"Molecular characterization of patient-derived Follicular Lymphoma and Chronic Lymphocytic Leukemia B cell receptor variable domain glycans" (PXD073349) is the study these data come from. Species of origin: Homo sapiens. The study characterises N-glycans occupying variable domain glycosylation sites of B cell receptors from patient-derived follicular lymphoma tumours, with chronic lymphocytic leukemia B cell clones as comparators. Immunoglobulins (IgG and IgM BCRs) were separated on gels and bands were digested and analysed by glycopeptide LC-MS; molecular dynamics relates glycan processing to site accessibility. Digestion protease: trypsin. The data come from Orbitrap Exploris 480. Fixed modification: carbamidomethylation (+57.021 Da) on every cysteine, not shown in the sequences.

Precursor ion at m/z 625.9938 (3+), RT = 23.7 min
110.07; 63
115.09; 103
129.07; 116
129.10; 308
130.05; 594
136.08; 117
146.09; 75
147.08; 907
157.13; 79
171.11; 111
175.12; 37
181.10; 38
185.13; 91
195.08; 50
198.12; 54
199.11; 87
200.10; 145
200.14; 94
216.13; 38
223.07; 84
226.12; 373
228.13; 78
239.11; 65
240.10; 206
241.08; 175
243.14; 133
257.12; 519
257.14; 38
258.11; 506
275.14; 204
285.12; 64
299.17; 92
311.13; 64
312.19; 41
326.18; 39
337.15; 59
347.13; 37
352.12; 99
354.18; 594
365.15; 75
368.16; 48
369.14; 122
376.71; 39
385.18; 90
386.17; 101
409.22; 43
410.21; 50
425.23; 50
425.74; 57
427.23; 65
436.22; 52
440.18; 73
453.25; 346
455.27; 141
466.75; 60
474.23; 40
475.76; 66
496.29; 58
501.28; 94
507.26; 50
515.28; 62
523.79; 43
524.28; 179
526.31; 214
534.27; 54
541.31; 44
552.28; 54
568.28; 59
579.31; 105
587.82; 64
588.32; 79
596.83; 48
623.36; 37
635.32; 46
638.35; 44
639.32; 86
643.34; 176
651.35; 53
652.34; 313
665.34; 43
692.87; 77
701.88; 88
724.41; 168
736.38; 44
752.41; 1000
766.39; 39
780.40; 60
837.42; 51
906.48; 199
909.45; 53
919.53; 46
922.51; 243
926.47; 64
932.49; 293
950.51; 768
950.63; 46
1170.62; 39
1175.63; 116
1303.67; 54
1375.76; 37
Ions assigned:
752.41,b7
147.08,y1
950.51,b9
354.18,int(PQQ)
130.05,y1-NH3
257.12,y2-H2O
258.11,y2-NH3
226.12,int(PQ)
453.25,int(PQQV)
652.34,b12++
932.49,b9-H2O
922.51,a9
526.31,b5
275.14,y2
524.28,b10++
643.34,b12-H2O++
724.41,a7
200.10,int(AQ)
455.27,b4
129.07,y1-H2O
1175.63,b11
171.11,int(VA)
579.31,b11-H2O++
386.17,y3-NH3
200.14,int(QV-CO)
299.17,b3
185.13,b2
385.18,y3-H2O
701.88,b13++
199.11,int(PT)
157.13,a2
588.32,b11++
228.13,int(QV)
692.87,b13-H2O++
475.76,b9++
427.23,int(QQVA)
926.47,y8
515.28,b10-H2O++
780.40,y14-H2O++
466.75,b9-H2O++
552.28,int(PTPQQ)
1303.67,b12
198.12,int(PQ-CO)
909.45,y8-NH3
651.35,int(PTPQQV)
837.42,y15-H2O++
425.23,b8++
312.19,b6++
474.23,y4
376.71,b7++
181.10,int(PT-H2O)
623.36,b6
Possible peptides:
1) LANRAPEPTPQQVAQQQ, 0.99
PTMs: none; Formula: C79H130N26O27; Monoisotopic mass: 1874.9599 Da; Error: -0.2 ppm; Backbone bonds with an ion: 14 of 16; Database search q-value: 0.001; Measured neutral mass: 1874.960 Da